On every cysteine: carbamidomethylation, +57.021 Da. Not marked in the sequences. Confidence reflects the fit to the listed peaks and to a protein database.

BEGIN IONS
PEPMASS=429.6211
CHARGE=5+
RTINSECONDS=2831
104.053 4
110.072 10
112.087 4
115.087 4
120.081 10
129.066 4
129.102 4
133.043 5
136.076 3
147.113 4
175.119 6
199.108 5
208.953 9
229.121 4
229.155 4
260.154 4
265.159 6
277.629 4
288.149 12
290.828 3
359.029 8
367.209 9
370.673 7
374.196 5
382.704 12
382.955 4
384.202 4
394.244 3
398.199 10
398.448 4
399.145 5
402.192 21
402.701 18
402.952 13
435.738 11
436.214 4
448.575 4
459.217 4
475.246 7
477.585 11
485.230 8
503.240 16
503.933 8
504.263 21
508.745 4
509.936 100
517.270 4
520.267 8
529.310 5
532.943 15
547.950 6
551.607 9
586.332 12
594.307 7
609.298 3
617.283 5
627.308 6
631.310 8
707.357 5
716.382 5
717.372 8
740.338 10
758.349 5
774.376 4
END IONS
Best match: RMNTNPSRGPYHFRAPSR
Match probability: 0.99
Elemental formula: C91H142N34O25S
Calculated mass: 2143.0606 Da
Precursor mass error: +4.0 ppm
Cleavages seen: 11 of 17
Source protein: Large ribosomal subunit protein uL13 (RPL13A, P40429)
Taxon: Homo sapiens
Observed mass: 2143.069 Da
Order taken from the database: R1-M2, G9-P10, F13-S17
Fragment ions: Imm-M 104.053 | Imm-H 110.072 | Imm-R-NH3 112.087 | Imm-F 120.081 | Imm-Y 136.076 | y1 175.119 | a2 260.154 | b2 288.149 | y7+++ 290.828 | y6++ 367.209 | a3 374.196 | b3 402.192 | y7++ 435.738 | y11+++ 448.575 | a4 475.246 | y12+++ 477.585 | b4-H2O 485.230 | b4 503.240 | y13+++ 509.936 | y8++ 517.270 | y14+++ 547.950 | y10++ 594.307 | b5 617.283 | y12-NH3++ 707.357 | y6-NH3 716.382

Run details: Material from Homo sapiens was analysed. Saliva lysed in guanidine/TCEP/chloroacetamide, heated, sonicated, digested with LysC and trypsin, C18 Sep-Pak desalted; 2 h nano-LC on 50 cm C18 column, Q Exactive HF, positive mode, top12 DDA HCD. Sample details: material: stimulated saliva; extract: LysC and trypsin digest; method: nano-LC C18 reversed phase, Q Exactive HF, top12 DDA HCD. Digestion enzyme: trypsin. Fragmented by HCD.